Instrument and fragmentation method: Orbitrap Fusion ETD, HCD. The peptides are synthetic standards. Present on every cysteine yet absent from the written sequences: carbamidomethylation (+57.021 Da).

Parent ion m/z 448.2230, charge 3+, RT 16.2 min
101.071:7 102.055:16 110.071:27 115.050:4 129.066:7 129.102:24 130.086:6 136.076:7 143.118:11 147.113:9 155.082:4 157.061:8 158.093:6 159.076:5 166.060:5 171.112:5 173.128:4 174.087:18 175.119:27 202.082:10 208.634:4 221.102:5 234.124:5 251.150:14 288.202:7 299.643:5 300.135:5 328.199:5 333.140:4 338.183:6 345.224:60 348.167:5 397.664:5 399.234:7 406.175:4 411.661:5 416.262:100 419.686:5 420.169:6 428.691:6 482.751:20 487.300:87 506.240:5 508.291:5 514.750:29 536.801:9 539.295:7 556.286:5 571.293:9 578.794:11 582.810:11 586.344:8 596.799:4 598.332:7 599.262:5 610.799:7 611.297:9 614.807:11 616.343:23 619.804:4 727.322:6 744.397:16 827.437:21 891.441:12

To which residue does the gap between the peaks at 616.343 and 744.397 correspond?
The peaks are 128.054 apart, matching glutamine (Q) with residue mass 128.059.

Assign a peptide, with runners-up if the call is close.
* NSLHM(+15.99)QEAAGIR (prob. 0.99)

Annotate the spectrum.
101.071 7 immonium Q
102.055 16 immonium E
110.071 27 immonium H
115.050 4 n/a
129.066 7 internal AG
129.102 24 n/a
130.086 6 n/a
136.076 7 n/a
143.118 11 internal GI-CO
147.113 9 n/a
155.082 4 n/a
157.061 8 n/a
158.093 6 y1-NH3
159.076 5 n/a
166.060 5 n/a
171.112 5 internal GI
173.128 4 n/a
174.087 18 a2
175.119 27 y1
202.082 10 b2
208.634 4 y4^2
221.102 5 n/a
234.124 5 n/a
251.150 14 internal LH
288.202 7 y2
299.643 5 n/a
300.135 5 b5^2
328.199 5 y3-NH3
333.140 4 n/a
338.183 6 internal SLH
345.224 60 y3
348.167 5 n/a
397.664 5 n/a
399.234 7 y4-NH3
406.175 4 n/a
411.661 5 n/a
416.262 100 y4
419.686 5 n/a
420.169 6 b7-NH3^2
428.691 6 n/a
482.751 20 y9-CH4SO^2
487.300 87 y5
506.240 5 y9-NH3^2
508.291 5 n/a
514.750 29 y9^2
536.801 9 n/a
539.295 7 y10-CH4SO^2
556.286 5 n/a
571.293 9 y10^2
578.794 11 n/a
582.810 11 y11-CH4SO^2
586.344 8 n/a
596.799 4 n/a
598.332 7 y6-H2O
599.262 5 b5
610.799 7 n/a
611.297 9 n/a
614.807 11 y11^2
616.343 23 y6
619.804 4 n/a
727.322 6 b6
744.397 16 y7
827.437 21 y8-CH4SO
891.441 12 y8